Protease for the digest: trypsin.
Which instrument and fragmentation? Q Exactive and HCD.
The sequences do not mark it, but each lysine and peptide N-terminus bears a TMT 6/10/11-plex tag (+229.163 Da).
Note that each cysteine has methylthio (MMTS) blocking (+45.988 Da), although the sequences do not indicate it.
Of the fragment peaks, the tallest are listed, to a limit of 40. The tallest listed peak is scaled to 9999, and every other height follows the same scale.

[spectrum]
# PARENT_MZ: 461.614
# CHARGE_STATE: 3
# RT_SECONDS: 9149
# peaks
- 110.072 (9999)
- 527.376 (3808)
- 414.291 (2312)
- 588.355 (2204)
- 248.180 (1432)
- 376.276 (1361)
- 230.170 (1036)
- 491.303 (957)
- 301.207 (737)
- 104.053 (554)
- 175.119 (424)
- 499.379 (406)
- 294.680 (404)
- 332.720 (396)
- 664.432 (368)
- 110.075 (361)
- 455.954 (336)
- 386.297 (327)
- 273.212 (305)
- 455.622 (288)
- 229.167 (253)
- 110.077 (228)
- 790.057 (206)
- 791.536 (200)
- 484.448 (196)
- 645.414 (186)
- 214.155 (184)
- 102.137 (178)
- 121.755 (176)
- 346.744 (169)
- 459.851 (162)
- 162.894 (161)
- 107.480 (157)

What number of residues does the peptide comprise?
8 residues long.

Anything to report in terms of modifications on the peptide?
Nope.

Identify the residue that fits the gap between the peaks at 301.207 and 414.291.
The peaks are 113.084 apart, matching leucine or isoleucine (L/I) with residue mass 113.084.

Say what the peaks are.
{"104.053": "M immonium", "110.072": "H immonium", "230.170": "tag ion", "273.212": "a1", "294.680": "y3^2", "301.207": "b1", "332.720": "b4^2", "376.276": "y1", "386.297": "a2", "414.291": "b2", "491.303": "y2", "499.379": "a3", "527.376": "b3", "588.355": "y3", "664.432": "b4"}

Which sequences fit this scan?
ALLHMPDK
Match probability: 0.99

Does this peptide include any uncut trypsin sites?
No missed sites.

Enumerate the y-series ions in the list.
y1, y2 and y3.

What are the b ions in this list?
b1, b2, b3 and b4.